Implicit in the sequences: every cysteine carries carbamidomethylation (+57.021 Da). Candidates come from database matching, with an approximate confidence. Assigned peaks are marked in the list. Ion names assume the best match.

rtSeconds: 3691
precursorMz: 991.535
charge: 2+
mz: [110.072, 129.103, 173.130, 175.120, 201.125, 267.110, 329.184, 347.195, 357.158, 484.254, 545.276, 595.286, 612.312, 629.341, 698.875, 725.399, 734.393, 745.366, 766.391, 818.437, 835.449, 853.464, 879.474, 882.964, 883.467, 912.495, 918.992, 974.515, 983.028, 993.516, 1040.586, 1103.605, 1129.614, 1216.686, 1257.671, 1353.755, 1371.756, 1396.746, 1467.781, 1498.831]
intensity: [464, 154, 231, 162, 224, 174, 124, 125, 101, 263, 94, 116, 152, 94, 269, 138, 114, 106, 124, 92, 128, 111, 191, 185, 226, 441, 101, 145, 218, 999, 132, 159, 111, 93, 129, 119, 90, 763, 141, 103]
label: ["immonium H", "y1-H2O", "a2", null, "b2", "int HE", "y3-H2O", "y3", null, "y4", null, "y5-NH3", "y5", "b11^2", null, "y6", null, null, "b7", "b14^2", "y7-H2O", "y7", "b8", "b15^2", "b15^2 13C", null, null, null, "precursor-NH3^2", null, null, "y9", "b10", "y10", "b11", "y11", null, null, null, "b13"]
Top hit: SLLNNSHLLHQIQHEAK, 0.98
Calculated mass: 1981.0494 Da
Intensity explained: 54%
Bonds covered: 10 of 16
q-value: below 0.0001
Protein: Dihydrolipoyl dehydrogenase (LPD1, Q59RQ6)
Species: Candida albicans
Stretches of unproven order: S1-L2, L3-S6, L9-H10, A16-K17

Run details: The analysed material came from Candida albicans. Proteolytic enzyme: trypsin. Fragmentation by HCD; spectra measured on LTQ Orbitrap Elite.